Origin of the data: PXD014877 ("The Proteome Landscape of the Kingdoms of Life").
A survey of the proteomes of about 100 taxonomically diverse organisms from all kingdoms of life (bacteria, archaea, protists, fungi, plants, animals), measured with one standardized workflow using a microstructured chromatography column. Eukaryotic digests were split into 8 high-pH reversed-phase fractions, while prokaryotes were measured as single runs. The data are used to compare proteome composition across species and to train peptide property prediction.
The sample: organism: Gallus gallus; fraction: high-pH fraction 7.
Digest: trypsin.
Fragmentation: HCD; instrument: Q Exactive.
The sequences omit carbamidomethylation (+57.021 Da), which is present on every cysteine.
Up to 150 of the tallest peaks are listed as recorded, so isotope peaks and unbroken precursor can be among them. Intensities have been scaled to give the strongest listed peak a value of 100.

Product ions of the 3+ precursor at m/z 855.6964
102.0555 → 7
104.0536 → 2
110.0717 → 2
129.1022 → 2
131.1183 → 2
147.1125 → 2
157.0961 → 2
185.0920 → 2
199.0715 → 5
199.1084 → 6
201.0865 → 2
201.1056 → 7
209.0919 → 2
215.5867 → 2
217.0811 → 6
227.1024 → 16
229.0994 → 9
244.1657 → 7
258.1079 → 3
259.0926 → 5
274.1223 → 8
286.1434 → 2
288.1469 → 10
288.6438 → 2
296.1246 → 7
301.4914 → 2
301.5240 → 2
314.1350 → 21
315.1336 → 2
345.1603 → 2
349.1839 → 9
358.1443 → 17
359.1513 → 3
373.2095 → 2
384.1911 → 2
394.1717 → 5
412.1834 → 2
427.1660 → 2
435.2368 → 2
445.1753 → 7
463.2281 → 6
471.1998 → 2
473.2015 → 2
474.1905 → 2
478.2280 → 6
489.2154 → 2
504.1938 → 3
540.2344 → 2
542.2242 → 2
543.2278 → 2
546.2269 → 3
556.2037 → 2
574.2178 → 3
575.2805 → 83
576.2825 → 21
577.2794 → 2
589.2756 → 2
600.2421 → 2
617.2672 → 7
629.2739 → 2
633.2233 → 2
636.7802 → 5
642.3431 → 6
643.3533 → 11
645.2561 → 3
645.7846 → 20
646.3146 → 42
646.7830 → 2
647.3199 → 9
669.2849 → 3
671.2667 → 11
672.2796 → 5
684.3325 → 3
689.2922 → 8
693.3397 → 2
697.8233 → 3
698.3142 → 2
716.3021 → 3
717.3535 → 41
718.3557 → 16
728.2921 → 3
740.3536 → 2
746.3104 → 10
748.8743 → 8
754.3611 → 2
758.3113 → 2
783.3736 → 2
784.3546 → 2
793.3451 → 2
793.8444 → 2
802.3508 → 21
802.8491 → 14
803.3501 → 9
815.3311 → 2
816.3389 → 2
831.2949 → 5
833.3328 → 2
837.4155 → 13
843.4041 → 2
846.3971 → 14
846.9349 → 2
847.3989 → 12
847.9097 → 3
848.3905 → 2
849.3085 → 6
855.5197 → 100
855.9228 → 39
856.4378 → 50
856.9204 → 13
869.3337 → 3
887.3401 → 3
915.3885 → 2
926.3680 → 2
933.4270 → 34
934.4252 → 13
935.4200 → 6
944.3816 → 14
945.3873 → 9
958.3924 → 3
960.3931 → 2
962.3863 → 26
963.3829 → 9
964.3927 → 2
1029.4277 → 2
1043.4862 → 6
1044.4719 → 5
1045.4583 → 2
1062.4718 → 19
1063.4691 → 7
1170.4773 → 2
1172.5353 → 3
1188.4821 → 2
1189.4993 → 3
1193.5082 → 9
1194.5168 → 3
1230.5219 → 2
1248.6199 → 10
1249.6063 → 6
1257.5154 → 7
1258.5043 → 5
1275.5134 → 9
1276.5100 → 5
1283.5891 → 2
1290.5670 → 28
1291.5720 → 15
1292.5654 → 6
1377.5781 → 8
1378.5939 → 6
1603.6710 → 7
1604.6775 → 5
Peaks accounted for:
  102.0555 E immonium
  104.0536 M immonium
  157.0961 int(SP-CO)
  185.0920 int(SP)
  199.0715 int(ES-H2O)
  199.1084 int(EP-CO)
  201.0865 int(AE)
  201.1056 int(PM-CO)
  209.0919 int(EP-H2O)
  217.0811 int(ES)
  227.1024 int(EP)
  229.0994 int(PM)
  258.1079 int(GAE)
  274.1223 b2
  288.1469 y5(2+)
  296.1246 int(SEP-H2O)
  314.1350 int(SEP)
  345.1603 b3
  349.1839 y3
  358.1443 int(PME)
  359.1513 int(PME) isotope
  445.1753 int(ESPM)
  471.1998 b5-H2O
  478.2280 y4
  489.2154 b5
  542.2242 int(PESPM)
  543.2278 int(PESPM) isotope
  546.2269 b6
  574.2178 int(PMESE)
  575.2805 y5
  576.2825 y5 isotope
  589.2756 a7
  617.2672 b7
  636.7802 y12-H2O(2+)
  645.2561 int(PMESEA)
  645.7846 y12(2+)
  646.3146 y6
  647.3199 y6 isotope
  671.2667 int(PESPME)
  689.2922 y13(2+)
  717.3535 y7
  718.3557 y7 isotope
  728.2921 b8-H2O
  746.3104 b8
  793.3451 y15-H2O(2+)
  793.8444 y15-H2O(2+) isotope
  802.3508 y15(2+)
  802.8491 y15(2+) isotope
  803.3501 y15(2+) 2nd isotope
  815.3311 b9-H2O
  833.3328 b9
  846.3971 y8
  847.3989 y8 isotope
  933.4270 y9
  934.4252 y9 isotope
  944.3816 b10-H2O
  945.3873 b10-H2O isotope
  962.3863 b10
  963.3829 b10 isotope
  964.3927 b10 2nd isotope
  1044.4719 y10-H2O
  1045.4583 y10-NH3
  1062.4718 y10
  1063.4691 y10 isotope
  1170.4773 b12-H2O
  1188.4821 b12
  1193.5082 y11
  1194.5168 y11 isotope
  1257.5154 b13-H2O
  1275.5134 b13
  1276.5100 b13 isotope
  1290.5670 y12
  1291.5720 y12 isotope
  1292.5654 y12 2nd isotope
  1377.5781 y13
  1603.6710 y15
  1604.6775 y15 isotope
Shortlist:
1) ICAGSGAESEPESPMESEAAPESSR, probability 0.99
Modifications: only the fixed ones
Precursor mass error: +1.2 ppm
Explained intensity: 64%
Bonds covered: 19 of 24
Source protein: RNA helicase (DDX21, A0A8V0ZUQ0)
Position in protein: 7-31
Stretches of unproven order: I1-C2, G4-S5, P11-E12, S23-R25